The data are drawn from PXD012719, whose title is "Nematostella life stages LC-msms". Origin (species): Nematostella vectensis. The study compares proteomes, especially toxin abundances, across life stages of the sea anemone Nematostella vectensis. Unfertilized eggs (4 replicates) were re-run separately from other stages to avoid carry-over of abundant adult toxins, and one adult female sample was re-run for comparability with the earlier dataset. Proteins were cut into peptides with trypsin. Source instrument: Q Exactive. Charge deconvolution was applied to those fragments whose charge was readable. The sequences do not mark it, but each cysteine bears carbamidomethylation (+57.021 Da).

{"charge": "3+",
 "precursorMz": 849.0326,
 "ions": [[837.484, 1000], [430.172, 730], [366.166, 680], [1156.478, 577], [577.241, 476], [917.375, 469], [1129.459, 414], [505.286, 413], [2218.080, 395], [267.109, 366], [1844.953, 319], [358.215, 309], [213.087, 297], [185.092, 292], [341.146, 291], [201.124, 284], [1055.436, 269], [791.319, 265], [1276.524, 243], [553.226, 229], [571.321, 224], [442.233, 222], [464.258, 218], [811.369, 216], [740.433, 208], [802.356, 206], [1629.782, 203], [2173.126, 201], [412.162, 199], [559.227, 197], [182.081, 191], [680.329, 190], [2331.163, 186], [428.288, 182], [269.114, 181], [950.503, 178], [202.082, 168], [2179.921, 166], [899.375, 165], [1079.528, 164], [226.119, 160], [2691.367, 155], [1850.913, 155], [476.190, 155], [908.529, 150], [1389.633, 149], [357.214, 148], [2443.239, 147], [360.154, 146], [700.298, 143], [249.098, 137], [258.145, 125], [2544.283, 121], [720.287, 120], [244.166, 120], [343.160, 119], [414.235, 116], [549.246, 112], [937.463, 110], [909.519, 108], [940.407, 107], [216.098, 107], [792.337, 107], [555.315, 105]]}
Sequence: EHYFPQDPDFITDEMKDAPSY
Chance of being right: 99%
Modified residues: none
Precursor error: -1.2 ppm
Explained intensity: 51%
Cleavages seen: 15 of 20
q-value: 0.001
Neutral mass: 2544.076 Da
Cleavage: one end was not made by the enzyme
Peak assignments:
y1 182.08
y2 269.11
y3 366.17
y6 680.33
y7 811.37
y8 940.41
y9 1055.44
y10 1156.48
b2 267.11
b3 430.17
b4 577.24
b6 802.36
b7 917.38
b9 1129.46
b10 1276.52
b18 2179.92
y12-NH3^2+ 700.30
b2-H2O 249.10
b3-H2O 412.16
b4-H2O 559.23
b7-H2O 899.38
a4 549.25
PS internal 185.09
DP internal 213.09
PQ internal 226.12
PQD internal 341.15
PDF internal 360.15
PQDPD internal 553.23